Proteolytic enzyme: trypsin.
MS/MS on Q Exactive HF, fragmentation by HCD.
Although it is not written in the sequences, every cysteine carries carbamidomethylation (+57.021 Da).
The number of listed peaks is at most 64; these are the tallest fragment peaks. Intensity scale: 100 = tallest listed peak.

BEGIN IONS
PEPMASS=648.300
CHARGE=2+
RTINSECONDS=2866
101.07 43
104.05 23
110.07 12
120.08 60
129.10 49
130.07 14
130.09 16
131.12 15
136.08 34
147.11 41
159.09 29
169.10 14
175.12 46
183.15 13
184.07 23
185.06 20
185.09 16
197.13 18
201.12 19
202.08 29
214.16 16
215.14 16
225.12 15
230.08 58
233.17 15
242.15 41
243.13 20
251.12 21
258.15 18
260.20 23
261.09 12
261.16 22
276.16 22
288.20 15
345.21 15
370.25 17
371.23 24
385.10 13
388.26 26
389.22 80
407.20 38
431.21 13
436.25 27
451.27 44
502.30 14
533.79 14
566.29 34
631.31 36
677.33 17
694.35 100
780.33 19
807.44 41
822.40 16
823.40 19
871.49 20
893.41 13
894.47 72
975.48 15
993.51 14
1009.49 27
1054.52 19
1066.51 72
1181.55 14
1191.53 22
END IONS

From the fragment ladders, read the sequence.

Neutral precursor mass: 1294.585 Da, from m/z 648.300 at charge 2+.

The y series goes from the C-terminus, and its starting value is water plus a proton (19.018):
y1 175.12: +156.10 = R
y2 288.20: +113.08 = L/I
y3 451.27: +163.07 = Y
y4 566.29: +115.02 = D
y5 694.35: +128.06 = Q
y6 807.44: +113.09 = L/I
y7 894.47: +87.03 = S
y8 1009.49: +115.02 = D
y9 1066.51: +57.02 = G
y10 1181.55: +115.04 = D
Step from the last y ion to MH+: 114.04 = N

Peptide: NDGDSIQDYLR | calculated mass: 1294.579 Da. The masses do not tell L from I, so that choice is not read from the ladders.

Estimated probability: 0.99
Labelled peaks: y_5 694.35 | y_7 894.47 | y_9 1066.51 | b_2 230.08 | y_1 175.12 | y_3 451.27 | Imm-Q 101.07 | y_6 807.44 | y_4 566.29 | Imm-Y 136.08 | a_2 202.08 | y_8 1009.49 | y_5-NH3 677.33 | y_2 288.20 | y_10 1181.55 | b_4-NH3 385.10